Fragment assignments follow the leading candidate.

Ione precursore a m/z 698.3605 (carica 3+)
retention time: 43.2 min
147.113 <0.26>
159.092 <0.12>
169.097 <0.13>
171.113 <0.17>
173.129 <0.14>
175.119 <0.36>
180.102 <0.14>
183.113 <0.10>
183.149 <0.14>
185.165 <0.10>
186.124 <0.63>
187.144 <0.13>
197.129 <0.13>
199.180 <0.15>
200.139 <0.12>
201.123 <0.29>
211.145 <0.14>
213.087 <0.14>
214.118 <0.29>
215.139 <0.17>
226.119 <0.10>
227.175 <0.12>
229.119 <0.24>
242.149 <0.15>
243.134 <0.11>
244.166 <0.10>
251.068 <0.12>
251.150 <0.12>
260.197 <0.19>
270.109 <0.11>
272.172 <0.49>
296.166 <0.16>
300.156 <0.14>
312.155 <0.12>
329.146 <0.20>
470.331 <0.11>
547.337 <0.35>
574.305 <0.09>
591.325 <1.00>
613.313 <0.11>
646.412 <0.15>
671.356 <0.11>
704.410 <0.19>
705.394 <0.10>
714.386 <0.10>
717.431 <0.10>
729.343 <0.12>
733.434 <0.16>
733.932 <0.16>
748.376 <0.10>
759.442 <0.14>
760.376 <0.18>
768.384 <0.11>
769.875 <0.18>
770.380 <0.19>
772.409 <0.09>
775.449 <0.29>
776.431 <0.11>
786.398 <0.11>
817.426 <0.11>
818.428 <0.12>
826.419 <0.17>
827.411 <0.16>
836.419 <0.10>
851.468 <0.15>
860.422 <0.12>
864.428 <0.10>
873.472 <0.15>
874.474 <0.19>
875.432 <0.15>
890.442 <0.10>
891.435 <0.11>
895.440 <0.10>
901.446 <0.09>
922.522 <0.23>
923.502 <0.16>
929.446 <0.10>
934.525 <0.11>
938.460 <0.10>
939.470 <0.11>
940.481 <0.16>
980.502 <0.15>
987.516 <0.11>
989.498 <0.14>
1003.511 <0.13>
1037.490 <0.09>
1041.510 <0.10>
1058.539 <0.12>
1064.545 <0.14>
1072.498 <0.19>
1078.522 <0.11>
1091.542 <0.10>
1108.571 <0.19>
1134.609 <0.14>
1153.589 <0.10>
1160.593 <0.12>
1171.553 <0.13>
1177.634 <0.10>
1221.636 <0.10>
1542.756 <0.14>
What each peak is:
- 147.11: y1
- 186.12: a2
- 187.14: y3²⁺
- 214.12: b2
- 260.20: y2
- 329.15: b3
- 470.33: y4
- 769.88: y13²⁺
- 770.38: y13²⁺ M+1
- 817.43: y14-H2O²⁺
- 826.42: y14²⁺
- 851.47: y7
- 940.48: y16²⁺
- 980.50: y8
- 1091.54: y9-NH3
- 1108.57: y9
- 1221.64: y10
Rank 1: NVDLLADMIQEHDEPILK
Estimated probability: 99%
Mods: none
Molecular formula: C91H149N23O31S
Precursor mass error: +4.1 ppm
Bond coverage: 12 of 17
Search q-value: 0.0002
Observed mass: 2092.060 Da
Likely also present: DKLLQDM(ox)PDVFAIPTAFR, charge 3, m/z 698.36; its peaks: y1 175.12, y5 591.33, y6 704.41, y7 775.45, b7 860.42, b9 1072.50

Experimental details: In terms of species, the sample is from Pocillopora acuta. The sample: material: whole larvae (pool of 10); time: stage 4 settler. Cleavage enzyme: trypsin. Spectra from Q Exactive HF, fragmentation method HCD.